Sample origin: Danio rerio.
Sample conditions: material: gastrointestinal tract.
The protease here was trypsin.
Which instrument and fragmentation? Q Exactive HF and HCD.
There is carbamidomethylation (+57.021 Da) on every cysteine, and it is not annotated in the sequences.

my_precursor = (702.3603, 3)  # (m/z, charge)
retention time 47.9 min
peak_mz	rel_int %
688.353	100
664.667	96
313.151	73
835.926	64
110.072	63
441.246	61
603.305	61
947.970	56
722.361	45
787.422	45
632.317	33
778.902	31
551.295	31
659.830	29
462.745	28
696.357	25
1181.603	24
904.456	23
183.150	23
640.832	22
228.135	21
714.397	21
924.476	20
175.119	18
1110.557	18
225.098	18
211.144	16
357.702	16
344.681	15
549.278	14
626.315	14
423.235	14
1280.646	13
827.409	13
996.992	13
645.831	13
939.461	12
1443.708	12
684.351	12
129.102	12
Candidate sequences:
1. LPSHNIYGLGEHVHQTFR: 99%
Modifications: none
Calculated monoisotopic mass: 2104.0603 Da
Bond coverage: 14 of 17
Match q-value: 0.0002
Measured neutral mass: 2104.059 Da
Fragment ions:
imm(H)	110.072
y(1)	175.119
a(2)	183.150
b(2)	211.144
int(SH)	225.098
int(NI)	228.135
y(5)(2+)	344.681
y(3)	423.235
y(7)(2+)	462.745
b(5)	549.278
y(4)	551.295
y(15)(3+)	603.305
y(11)-17(2+)	632.317
y(11)(2+)	640.832
b(12)(2+)	659.830
y(17)(3+)	664.667
y(5)	688.353
parent-18(3+)	696.357
y(12)(2+)	722.361
y(13)(2+)	778.902
y(6)	787.422
y(14)-17(2+)	827.409
y(14)(2+)	835.926
y(15)(2+)	904.456
y(7)	924.476
y(16)-17(2+)	939.461
y(16)(2+)	947.970
y(9)	1110.557
b(11)	1181.603
y(11)	1280.646
y(12)	1443.708